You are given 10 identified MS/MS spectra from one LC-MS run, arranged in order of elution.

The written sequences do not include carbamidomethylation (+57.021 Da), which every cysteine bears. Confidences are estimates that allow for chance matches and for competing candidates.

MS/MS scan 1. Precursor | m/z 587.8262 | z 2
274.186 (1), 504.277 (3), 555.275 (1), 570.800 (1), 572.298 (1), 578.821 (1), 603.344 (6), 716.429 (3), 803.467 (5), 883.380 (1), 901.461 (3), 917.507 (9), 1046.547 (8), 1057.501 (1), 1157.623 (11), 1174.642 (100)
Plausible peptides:
1. KENSIVTEVR (almost certain)
Marked peaks:
| m/z | ion |
|---|---|
| 274.186 | y2 |
| 504.277 | y4 |
| 603.344 | y5 |
| 716.429 | y6 |
| 803.467 | y7 |
| 917.507 | y8 |
| 1046.547 | y9 |
| 572.298 | b5 |
| 901.461 | b8 |
| 555.275 | b5-NH3 |
| 578.821 | parent-H2O^2 |
| 1174.642 | parent |

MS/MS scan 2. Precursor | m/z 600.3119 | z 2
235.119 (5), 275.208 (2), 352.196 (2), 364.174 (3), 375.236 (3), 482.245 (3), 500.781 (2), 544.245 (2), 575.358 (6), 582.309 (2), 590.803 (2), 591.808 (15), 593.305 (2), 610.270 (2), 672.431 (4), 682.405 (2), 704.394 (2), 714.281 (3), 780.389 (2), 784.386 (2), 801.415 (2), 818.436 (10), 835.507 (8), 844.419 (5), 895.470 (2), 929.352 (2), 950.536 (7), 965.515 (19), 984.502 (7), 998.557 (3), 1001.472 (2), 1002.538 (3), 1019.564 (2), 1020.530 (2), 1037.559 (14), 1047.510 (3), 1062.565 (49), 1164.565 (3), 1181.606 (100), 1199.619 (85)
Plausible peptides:
1. HPFNETVLSR (almost certain)
Marked peaks:
| m/z | ion |
|---|---|
| 375.236 | y3 |
| 575.358 | y5 |
| 704.394 | y6 |
| 818.436 | y7 |
| 965.515 | y8 |
| 1062.565 | y9 |
| 235.119 | b2 |
| 801.415 | y7-NH3 |
| 364.174 | b3-H2O |
| 591.808 | parent-NH3^2 |
| 1199.619 | parent |

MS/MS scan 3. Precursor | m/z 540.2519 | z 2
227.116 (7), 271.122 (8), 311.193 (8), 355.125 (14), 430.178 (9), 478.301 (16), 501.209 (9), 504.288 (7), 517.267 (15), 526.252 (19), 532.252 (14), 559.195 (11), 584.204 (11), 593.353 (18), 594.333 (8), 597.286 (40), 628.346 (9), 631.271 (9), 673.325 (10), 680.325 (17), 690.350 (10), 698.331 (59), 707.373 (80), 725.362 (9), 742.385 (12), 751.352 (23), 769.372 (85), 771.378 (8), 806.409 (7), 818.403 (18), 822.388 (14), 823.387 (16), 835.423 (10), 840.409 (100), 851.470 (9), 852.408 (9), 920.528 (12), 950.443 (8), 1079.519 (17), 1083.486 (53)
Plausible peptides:
1. EDQDNFALK (almost certain)
Marked peaks:
| m/z | ion |
|---|---|
| 478.301 | y4 |
| 707.373 | y6 |
| 835.423 | y7 |
| 950.443 | y8 |
| 690.350 | y6-NH3 |
| 818.403 | y7-NH3 |
| 355.125 | b3-H2O |
| 584.204 | b5-H2O |

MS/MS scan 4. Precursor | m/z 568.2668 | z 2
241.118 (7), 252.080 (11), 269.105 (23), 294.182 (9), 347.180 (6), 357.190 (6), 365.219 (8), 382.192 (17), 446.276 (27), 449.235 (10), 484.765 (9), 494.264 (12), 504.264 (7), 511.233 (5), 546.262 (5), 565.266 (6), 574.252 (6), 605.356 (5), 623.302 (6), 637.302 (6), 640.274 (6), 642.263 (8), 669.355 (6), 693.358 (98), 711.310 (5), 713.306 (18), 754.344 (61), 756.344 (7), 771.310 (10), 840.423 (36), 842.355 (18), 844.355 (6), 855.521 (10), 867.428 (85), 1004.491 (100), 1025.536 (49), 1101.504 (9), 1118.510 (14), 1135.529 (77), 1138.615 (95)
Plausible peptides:
1. MHIMEEAFK (almost certain)
Marked peaks:
| m/z | ion |
|---|---|
| 294.182 | y2 |
| 365.219 | y3 |
| 494.264 | y4 |
| 623.302 | y5 |
| 754.344 | y6 |
| 867.428 | y7 |
| 1004.491 | y8 |
| 269.105 | b2 |
| 382.192 | b3 |
| 642.263 | b5 |
| 771.310 | b6 |
| 842.355 | b7 |
| 1135.529 | parent |
| 511.233 | internal-HIME |

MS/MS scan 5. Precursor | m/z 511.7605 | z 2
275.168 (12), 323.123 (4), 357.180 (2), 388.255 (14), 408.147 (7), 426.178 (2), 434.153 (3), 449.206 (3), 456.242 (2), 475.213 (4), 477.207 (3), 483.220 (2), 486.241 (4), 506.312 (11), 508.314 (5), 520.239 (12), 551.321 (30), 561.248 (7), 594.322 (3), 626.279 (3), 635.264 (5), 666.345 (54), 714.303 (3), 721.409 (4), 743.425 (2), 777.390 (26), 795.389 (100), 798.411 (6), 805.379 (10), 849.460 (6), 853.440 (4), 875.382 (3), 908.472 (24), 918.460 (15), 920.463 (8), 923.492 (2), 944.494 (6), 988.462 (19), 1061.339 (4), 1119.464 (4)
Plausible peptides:
1. NLEDYLGAK (almost certain)
Marked peaks:
| m/z | ion |
|---|---|
| 275.168 | y3 |
| 388.255 | y4 |
| 551.321 | y5 |
| 666.345 | y6 |
| 795.389 | y7 |
| 908.472 | y8 |
| 357.180 | b3 |
| 635.264 | b5 |
| 805.379 | b7 |
| 777.390 | y7-H2O |
| 449.206 | internal-DYLG |

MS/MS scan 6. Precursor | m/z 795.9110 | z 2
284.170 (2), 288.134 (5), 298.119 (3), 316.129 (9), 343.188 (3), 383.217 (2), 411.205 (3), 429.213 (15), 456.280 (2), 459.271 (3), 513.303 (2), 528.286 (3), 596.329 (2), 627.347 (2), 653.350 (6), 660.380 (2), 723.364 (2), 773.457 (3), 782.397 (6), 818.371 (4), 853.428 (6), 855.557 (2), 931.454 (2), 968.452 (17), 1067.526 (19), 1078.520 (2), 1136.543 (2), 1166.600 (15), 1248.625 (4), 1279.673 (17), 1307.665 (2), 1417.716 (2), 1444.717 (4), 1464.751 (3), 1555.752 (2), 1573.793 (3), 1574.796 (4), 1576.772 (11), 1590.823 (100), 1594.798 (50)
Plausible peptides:
1. KVDLGFIGSCMVHK (highly likely)
Marked peaks:
| m/z | ion |
|---|---|
| 284.170 | y2 |
| 818.371 | y7 |
| 931.454 | y8 |
| 1078.520 | y9 |
| 1248.625 | y11 |
| 456.280 | b4 |
| 513.303 | b5 |
| 660.380 | b6 |
| 773.457 | b7 |
| 1307.665 | b12 |
| 1444.717 | b13 |
| 1590.823 | parent |

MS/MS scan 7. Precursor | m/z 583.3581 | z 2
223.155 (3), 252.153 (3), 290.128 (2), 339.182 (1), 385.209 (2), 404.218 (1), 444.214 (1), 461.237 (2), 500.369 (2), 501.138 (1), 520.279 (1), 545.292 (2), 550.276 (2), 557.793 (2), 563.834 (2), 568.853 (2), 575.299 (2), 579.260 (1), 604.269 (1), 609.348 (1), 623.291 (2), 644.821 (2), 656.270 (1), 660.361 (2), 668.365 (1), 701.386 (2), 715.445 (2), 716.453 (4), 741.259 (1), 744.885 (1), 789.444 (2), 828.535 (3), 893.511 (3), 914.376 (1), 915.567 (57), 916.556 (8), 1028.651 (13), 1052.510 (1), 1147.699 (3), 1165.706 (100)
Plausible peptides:
1. HISISQLVLR (highly likely)
Marked peaks:
| m/z | ion |
|---|---|
| 715.445 | y6 |
| 828.535 | y7 |
| 915.567 | y8 |
| 1028.651 | y9 |
| 520.279 | b5-H2O |
| 223.155 | a2 |
| 1165.706 | parent |

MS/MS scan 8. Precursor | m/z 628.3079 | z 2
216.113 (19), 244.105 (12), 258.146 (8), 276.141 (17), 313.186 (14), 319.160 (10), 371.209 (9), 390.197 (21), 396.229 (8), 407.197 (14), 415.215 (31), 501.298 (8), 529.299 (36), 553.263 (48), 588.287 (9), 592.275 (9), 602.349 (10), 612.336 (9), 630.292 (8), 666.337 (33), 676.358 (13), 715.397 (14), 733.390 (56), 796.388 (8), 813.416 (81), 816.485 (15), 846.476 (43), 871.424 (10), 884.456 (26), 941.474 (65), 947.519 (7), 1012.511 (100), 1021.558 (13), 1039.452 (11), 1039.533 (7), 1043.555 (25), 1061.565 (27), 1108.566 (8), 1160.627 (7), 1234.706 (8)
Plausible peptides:
1. GWAGAFLYNEK (almost certain)
Marked peaks:
| m/z | ion |
|---|---|
| 390.197 | y3 |
| 553.263 | y4 |
| 666.337 | y5 |
| 813.416 | y6 |
| 884.456 | y7 |
| 941.474 | y8 |
| 1012.511 | y9 |
| 244.105 | b2 |
| 258.146 | y2-H2O |
| 796.388 | y6-NH3 |
| 216.113 | a2 |

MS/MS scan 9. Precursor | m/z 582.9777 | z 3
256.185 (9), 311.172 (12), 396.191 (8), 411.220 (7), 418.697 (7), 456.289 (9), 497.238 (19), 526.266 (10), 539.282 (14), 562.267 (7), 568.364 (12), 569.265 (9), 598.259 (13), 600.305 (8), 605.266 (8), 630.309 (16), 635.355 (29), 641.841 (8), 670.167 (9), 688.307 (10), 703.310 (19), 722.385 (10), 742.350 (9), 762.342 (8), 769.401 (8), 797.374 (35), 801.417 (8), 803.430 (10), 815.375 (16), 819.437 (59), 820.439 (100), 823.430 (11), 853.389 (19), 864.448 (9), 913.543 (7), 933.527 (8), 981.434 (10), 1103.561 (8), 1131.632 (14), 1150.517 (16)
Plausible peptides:
1. GSVGTDLNAIPSFAIER (highly likely)
Marked peaks:
| m/z | ion |
|---|---|
| 635.355 | y5 |
| 722.385 | y6 |
| 819.437 | y7 |
| 630.309 | b7 |
| 801.417 | y7-H2O |
| 797.374 | b9-H2O |

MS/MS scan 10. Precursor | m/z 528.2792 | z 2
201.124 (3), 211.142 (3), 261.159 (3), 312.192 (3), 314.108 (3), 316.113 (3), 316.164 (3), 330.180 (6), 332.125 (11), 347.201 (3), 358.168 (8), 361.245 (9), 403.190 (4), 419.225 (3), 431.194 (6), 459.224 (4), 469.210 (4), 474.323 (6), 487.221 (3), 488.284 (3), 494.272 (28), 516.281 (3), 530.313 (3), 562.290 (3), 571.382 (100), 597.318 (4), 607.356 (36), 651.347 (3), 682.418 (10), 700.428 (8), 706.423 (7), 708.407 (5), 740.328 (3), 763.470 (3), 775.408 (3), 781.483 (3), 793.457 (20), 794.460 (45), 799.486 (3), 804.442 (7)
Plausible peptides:
1. DFSVLFATR (almost certain)
Marked peaks:
| m/z | ion |
|---|---|
| 347.201 | y3 |
| 494.272 | y4 |
| 607.356 | y5 |
| 706.423 | y6 |
| 793.457 | y7 |
| 562.290 | b5 |
| 330.180 | y3-NH3 |
| 332.125 | b3-H2O |
| 431.194 | b4-H2O |

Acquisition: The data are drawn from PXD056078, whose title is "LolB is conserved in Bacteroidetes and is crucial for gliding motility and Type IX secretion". Derived from Flavobacterium johnsoniae. Outer membrane fractions of Flavobacterium johnsoniae wild type and lolA1 or lolB1 deletion strains grown in rich CYE medium were compared by label-free proteomics. The aim was to see which outer membrane proteins and lipoproteins, especially gliding and Type IX secretion components, depend on LolA1 and LolB1. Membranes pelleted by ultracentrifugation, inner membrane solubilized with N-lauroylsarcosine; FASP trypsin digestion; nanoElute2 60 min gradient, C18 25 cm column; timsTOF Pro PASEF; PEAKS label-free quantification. The protease used was trypsin. Which instrument? timsTOF Pro.